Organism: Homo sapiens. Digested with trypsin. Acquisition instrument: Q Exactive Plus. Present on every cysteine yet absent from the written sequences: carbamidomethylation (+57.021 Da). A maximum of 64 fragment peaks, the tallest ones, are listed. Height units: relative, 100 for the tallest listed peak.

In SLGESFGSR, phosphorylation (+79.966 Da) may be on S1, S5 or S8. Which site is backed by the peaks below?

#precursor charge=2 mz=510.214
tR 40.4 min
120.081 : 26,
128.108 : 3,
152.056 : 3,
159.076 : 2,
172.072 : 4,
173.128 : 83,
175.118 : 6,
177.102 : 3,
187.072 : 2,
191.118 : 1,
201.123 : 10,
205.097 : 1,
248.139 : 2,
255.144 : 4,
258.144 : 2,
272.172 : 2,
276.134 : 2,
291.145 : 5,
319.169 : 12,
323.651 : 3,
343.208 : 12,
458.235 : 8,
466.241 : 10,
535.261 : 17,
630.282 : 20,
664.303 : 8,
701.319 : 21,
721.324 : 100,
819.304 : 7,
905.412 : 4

The residue carrying it is S5: SLGES[Phospho]FGSR. Ion(s) y3 at 319.169 and y4 at 466.241: match for S5, no match for S8. Take b2 at 201.123, b3 at 258.144 and y7 at 819.304: this evidence fits S5 and not S1.

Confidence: near certain, 99%
Matched peaks: [(120.081, "immonium F"), (159.076, "internal GE-28"), (173.128, "a2"), (175.118, "y1"), (177.102, "internal FG-28"), (187.072, "internal GE"), (201.123, "b2"), (205.097, "internal FG"), (258.144, "b3"), (319.169, "y3"), (466.241, "y4"), (535.261, "y5-98"), (664.303, "y6-98"), (721.324, "y7-98"), (819.304, "y7")]